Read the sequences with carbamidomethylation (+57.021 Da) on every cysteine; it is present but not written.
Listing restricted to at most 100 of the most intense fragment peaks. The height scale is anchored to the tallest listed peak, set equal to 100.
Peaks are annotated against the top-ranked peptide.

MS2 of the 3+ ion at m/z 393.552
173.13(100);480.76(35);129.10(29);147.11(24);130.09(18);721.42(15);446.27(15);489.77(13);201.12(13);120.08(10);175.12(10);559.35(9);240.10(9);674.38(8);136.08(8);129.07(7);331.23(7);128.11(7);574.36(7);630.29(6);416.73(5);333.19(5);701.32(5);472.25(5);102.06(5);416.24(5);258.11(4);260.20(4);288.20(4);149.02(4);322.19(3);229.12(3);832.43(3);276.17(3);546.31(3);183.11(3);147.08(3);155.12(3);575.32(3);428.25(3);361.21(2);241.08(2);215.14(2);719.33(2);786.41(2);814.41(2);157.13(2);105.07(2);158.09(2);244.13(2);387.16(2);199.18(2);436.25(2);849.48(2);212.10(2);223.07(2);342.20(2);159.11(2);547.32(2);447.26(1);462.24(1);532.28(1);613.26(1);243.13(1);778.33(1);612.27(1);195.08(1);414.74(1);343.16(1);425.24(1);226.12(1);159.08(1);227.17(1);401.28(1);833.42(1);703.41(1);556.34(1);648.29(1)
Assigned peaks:
y1	147.11
y2	260.20
y3	331.23
y5	574.36
y6	721.42
y6++	361.21
y7	849.48
y7++	425.24
y8++	489.77
y9++	546.31
b2	201.12
y1-H2O	129.10
y1-NH3	130.09
y4-H2O	428.25
y5-H2O	556.34
y6-H2O	703.41
y7-H2O++	416.24
y7-NH3++	416.73
y8-H2O++	480.76
b2-H2O	183.11
a2	173.13
internal IE-CO	215.14
internal EQ-H2O	240.10
internal IE	243.13
internal KD	244.13
internal EQ	258.11
internal FK	276.17
internal FKDA	462.24
imm(E)	102.06
imm(F)	120.08
Possible identities:
- SIEQFKDALK, 0.99
PTMs: none
Cleavages seen: 8 of 9
From protein: Phosphoglycerate kinase (AXG93_1543s1030, A0A176VXE6)
Location: 401-410
Order taken from the database: K6-D7

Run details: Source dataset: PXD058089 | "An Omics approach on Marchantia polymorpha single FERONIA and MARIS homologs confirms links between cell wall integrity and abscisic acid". The sample material stems from Marchantia polymorpha. Sample details: run type: fraction series; material: thallus with rhizoids; pooled conditions: Tak-1, Tak-2, Mpfer-1, Mpmri-1; extract: strong cation exchange fractionation; fraction: SCX fraction 7. Digestion was done with trypsin. For these measurements the instrument was Q Exactive Plus and fragmentation was done by HCD.